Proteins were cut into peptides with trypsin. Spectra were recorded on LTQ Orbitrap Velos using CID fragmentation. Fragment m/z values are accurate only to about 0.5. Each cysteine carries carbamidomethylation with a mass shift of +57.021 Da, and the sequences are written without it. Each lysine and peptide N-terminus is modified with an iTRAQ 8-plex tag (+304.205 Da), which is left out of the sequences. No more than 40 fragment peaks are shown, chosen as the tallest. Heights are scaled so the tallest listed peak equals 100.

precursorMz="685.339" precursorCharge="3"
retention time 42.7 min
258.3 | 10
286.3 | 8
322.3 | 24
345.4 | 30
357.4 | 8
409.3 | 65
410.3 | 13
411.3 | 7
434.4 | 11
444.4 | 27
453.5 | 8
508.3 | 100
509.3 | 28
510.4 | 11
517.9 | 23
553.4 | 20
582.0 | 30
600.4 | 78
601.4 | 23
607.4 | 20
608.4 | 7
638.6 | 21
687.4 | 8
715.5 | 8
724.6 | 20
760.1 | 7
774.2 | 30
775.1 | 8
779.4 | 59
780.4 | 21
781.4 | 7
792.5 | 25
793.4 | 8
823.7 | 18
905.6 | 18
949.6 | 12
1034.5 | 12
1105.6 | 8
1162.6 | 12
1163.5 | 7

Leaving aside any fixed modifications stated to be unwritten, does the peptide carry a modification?
Yes. Reportable: oxidation on M15.

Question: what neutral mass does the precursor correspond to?
(m/z − 1.00728) × 3 = 2052.995 Da.

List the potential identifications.
ENDEIEAGIDGVVSM[Oxidation]R
Posterior probability: 99%

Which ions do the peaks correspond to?
322.3 [y(2)], 409.3 [y(3)], 508.3 [y(4)], 607.4 [y(5)], 779.4 [y(7)], 949.6 [y(9)], 434.4 [b(1)], 792.5 [b(4)], 905.6 [b(5)], 453.5 [b(5)++], 1034.5 [b(6)], 517.9 [b(6)++], 1105.6 [b(7)], 553.4 [b(7)++], 1162.6 [b(8)], 582.0 [b(8)++], 638.6 [b(9)++], 724.6 [b(11)++], 774.2 [b(12)++], 823.7 [b(13)++], 715.5 [b(11)-H2O++], 410.3 [y(3) iso1], 509.3 [y(4) iso1], 608.4 [y(5) iso1], 780.4 [y(7) iso1], 793.4 [b(4) iso1], 1163.5 [b(8) iso1]

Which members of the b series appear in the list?
b1, b4, b5, b6, b7, b8, b9, b11, b12 and b13.

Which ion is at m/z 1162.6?
Peak m/z 1162.6 -> b(8): the first 8 residues (ENDEIEAG), charge 1+.